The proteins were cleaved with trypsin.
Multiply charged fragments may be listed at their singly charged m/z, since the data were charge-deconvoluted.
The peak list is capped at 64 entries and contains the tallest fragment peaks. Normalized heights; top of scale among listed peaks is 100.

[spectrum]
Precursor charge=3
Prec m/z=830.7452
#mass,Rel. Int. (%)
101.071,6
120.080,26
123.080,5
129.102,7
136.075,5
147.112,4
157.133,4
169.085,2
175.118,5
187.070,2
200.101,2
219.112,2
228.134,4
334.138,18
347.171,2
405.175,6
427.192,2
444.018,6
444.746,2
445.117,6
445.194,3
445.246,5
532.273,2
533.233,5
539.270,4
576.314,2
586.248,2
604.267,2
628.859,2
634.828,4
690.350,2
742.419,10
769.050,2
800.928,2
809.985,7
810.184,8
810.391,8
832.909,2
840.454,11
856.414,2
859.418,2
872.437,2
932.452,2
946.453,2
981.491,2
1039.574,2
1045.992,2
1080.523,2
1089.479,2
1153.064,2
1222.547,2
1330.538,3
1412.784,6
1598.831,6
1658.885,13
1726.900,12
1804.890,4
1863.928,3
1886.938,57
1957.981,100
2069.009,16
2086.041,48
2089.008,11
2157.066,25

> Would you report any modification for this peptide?
Yes, carbamidomethylation on C7.

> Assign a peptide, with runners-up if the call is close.
ADFAQAC[Carbamidomethyl]QDAGVRFIGPSPEVVR
Confidence in the match: secure, 99%

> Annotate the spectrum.
175.12 (y1); 840.45 (y8); 628.86 (y11^2+); 1412.78 (y13); 742.42 (y14^2+); 1726.90 (y16); 1886.94 (y17); 1957.98 (y18); 2086.04 (y19); 2157.07 (y20); 187.07 (b2); 334.14 (b3); 405.18 (b4); 533.23 (b5); 604.27 (b6); 2069.01 (y19-17); 200.10 (int(AQ)); 219.11 (int(FA)); 228.13 (int(AGV)); 347.17 (int(FAQ)); 101.07 (imm Q); 120.08 (imm F)